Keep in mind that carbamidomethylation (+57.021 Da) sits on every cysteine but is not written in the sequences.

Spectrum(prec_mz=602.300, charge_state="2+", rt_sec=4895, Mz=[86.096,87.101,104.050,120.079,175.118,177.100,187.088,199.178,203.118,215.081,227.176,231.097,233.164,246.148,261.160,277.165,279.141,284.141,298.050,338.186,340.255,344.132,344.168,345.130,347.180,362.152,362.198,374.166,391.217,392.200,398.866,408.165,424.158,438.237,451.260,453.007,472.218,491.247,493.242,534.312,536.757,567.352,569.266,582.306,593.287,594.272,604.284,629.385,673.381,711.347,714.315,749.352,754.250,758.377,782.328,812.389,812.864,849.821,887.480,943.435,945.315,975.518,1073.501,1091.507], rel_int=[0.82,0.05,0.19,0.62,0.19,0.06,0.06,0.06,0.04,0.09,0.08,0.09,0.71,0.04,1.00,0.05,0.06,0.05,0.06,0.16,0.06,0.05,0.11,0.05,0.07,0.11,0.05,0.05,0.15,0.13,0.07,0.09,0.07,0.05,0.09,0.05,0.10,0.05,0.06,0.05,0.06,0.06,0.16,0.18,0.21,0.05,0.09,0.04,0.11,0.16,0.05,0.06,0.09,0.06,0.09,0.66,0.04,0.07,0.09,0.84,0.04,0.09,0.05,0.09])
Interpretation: LFMTEMLYR
How sure: 99%
Modifications: none
Molecular formula: C55H86N12O14S2
Calculated mass: 1202.5828 Da
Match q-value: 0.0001
Precursor neutral mass: 1202.585 Da
Peaks accounted for: {"b2+": 261.160, "y7+": 943.435, "imm. L/I": 86.096, "a2+": 233.164, "y6+": 812.389, "imm. F": 120.079, "precursor-H2O++": 593.287, "y1+": 175.118, "imm. M": 104.050, "y4+": 582.306, "y2+": 338.186, "y5+": 711.347, "b3+": 392.200, "y7++": 472.218, "int(TE)": 231.097, "y3+": 451.260, "b5-H2O+": 604.284, "y8-H2O++": 536.757, "b4+": 493.242, "imm. L/I iso1": 87.101}

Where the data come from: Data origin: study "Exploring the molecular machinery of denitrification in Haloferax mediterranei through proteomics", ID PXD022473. Taxonomy: Haloferax mediterranei ATCC 33500. The sample: strain: R-4 (ATCC 33500); material: membrane fraction (detergent micelles); genotype: wild type; treatment: anaerobic with 50 mM nitrate (denitrifying); time: 6 days anaerobic incubation; medium: 20% salt water with 0.5% yeast extract; extract: Triton X-100 solubilised membrane proteins; method: reversed-phase peptide LC, positive ESI QTOF, Auto MS/MS. The protease here was trypsin. The spectra were recorded with CID fragmentation.